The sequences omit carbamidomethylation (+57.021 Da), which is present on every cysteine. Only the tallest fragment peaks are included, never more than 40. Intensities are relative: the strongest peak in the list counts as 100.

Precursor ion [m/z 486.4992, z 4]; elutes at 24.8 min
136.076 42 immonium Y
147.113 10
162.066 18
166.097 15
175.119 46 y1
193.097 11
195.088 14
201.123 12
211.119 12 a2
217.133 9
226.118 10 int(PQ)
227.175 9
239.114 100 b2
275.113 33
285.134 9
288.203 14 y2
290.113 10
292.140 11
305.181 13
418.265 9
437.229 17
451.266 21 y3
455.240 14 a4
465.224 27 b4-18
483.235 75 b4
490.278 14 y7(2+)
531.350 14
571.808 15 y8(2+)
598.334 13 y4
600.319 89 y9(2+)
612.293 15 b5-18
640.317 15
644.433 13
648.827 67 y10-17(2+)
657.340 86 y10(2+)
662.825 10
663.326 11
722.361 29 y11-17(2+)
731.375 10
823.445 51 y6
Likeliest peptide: HTPFFNGYRPQFYIR, probability 99%
Mods: none; Calculated monoisotopic mass: 1941.9638 Da; Protein: Elongation factor Tu (tuf, B5Y989); Stretches of unproven order: H1-T2, P3-F4, P10-Q11

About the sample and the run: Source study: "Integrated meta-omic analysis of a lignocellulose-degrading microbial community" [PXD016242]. Peptides were produced with trypsin as the protease. Note that the data were acquired on Q Exactive with HCD fragmentation.